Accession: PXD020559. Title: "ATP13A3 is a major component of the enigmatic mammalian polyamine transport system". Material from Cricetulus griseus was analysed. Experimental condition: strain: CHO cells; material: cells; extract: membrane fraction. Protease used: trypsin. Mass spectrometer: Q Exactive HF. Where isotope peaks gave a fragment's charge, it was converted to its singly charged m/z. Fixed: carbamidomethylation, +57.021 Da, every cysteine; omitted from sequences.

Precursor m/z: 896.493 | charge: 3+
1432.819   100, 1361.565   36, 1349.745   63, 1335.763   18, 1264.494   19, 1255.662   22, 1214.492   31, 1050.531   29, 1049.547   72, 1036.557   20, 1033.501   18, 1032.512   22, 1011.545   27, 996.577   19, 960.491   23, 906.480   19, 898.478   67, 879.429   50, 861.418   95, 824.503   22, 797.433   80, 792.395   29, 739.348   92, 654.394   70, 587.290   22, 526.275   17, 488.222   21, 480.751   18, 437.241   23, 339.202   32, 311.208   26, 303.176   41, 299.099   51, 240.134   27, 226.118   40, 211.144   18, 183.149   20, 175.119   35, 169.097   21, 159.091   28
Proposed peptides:
* VPEPLTASPLSYPPLEATGLPSVVPR (toss-up)
Ions assigned:
m/z 175.119: y1
m/z 654.394: y6
m/z 824.503: y8
m/z 996.577: y10
m/z 1335.763: y13
m/z 1432.819: y14
m/z 1255.662: b12